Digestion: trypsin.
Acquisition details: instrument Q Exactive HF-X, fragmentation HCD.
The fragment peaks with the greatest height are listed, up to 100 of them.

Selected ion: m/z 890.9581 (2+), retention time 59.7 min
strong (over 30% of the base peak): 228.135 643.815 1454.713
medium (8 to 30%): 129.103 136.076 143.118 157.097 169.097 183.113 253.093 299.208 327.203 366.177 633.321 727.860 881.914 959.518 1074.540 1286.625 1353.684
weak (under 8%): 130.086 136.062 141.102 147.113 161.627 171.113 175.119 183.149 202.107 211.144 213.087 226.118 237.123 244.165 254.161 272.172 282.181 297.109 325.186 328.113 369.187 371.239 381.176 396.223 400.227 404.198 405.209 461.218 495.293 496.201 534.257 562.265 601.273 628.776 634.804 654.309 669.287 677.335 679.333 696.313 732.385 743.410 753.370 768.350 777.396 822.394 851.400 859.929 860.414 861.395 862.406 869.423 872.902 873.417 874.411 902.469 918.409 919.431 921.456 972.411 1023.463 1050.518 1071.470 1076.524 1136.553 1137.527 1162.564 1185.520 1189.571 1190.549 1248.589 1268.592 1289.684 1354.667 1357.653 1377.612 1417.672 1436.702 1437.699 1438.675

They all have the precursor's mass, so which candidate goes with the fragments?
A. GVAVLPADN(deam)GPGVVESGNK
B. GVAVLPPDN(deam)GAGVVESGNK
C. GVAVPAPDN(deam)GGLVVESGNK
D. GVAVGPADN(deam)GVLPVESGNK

C; GVAVPAPDN(deam)GGLVVESGNK. b and y ion matches: 11 for A, 12 for B, 20 for C and 10 for D.

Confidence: confident
Identified fragments: a2 at 129.103 | y1-NH3 at 130.086 | internal PA-CO at 141.102 | internal VA-CO at 143.118 | y1 at 147.113 | b2 at 157.097 | internal PA at 169.097 | internal VA at 171.113 | internal PD at 213.087 | b3 at 228.135 | a4 at 299.208 | b4 at 327.203 | internal PDN(deam) at 328.113 | internal PAPD at 381.176 | y4 at 405.209 | b6 at 495.293 | internal PAPDN(deam) at 496.201 | y5 at 534.257 | y6 at 633.321 | y13-H2O^2+ at 634.804 | y13^2+ at 643.815 | y14^2+ at 679.333 | y15^2+ at 727.860 | y7 at 732.385 | y16^2+ at 777.396 | b9 at 822.394 | y10 at 959.518 | y11 at 1074.540 | y12 at 1189.571 | y13 at 1286.625 | y14 at 1357.653 | y15-H2O at 1436.702 | y15-NH3 at 1437.699 | y15 at 1454.713